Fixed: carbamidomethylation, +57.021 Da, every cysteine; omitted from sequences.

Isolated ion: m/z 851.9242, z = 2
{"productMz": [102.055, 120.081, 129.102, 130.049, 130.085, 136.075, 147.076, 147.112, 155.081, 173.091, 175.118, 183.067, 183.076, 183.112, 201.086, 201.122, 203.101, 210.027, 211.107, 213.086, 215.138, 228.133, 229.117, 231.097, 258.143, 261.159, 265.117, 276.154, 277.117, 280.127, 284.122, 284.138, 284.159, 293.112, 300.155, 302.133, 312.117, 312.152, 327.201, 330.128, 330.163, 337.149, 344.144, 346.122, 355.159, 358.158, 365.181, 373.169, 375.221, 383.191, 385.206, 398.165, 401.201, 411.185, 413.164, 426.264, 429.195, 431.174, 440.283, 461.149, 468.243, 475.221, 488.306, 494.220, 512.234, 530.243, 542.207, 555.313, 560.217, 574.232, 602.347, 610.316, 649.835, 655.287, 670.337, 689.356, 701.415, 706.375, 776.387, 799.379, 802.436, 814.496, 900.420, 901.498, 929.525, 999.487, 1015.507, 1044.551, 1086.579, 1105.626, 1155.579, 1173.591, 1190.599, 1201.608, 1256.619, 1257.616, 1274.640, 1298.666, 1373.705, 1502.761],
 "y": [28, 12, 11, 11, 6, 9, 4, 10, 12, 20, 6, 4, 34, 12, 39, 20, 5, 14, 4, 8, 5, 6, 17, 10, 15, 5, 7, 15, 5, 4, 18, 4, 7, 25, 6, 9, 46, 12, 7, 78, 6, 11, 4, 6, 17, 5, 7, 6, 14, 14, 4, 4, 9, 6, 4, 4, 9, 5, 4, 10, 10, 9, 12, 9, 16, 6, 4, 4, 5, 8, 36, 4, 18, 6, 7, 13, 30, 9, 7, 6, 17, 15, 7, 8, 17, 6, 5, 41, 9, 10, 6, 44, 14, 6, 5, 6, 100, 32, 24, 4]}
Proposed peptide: EAEVTEDDIVNLVEK, 99%
Modifications: none | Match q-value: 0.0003 | Protein match: Phosducin-like protein 3 (LOC116290070, A0A6P8HBB9) | Residues: 26-40 | Residues whose order the peaks leave open: E1-A2
Peak labels:
  102.055 a1
  129.102 y1-18
  130.085 y1-17
  147.112 y1
  173.091 a2
  183.076 b2-18
  183.112 int VT-18
  201.086 b2
  201.122 int VT
  203.101 int TE-28
  211.107 int EV-18
  213.086 int TE-18
  228.133 int NL
  229.117 int EV
  231.097 int TE
  258.143 y2-18
  276.154 y2
  300.155 int AEV
  302.133 a3
  312.117 b3-18
  312.152 int EVT-18
  327.201 int IVN
  330.128 b3
  330.163 int EVT
  344.144 int DDI
  346.122 int TED
  375.221 y3
  401.201 a4
  411.185 b4-18
  429.195 b4
  440.283 int IVNL
  461.149 int TEDD
  488.306 y4
  512.234 b5-18
  530.243 b5
  602.347 y5
  701.415 y6
  814.496 y7
  929.525 y8
  1044.551 y9
  1155.579 y10-18
  1173.591 y10
  1256.619 y11-18
  1257.616 y11-17
  1274.640 y11
  1373.705 y12
  1502.761 y13

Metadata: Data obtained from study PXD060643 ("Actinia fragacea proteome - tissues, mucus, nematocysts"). The sample derives from Actinia fragacea. Recorded for this sample: extract: SDT buffer protein extract, trypsin digest. The proteins had been digested by trypsin. The mass spectrometer was Q Exactive HF.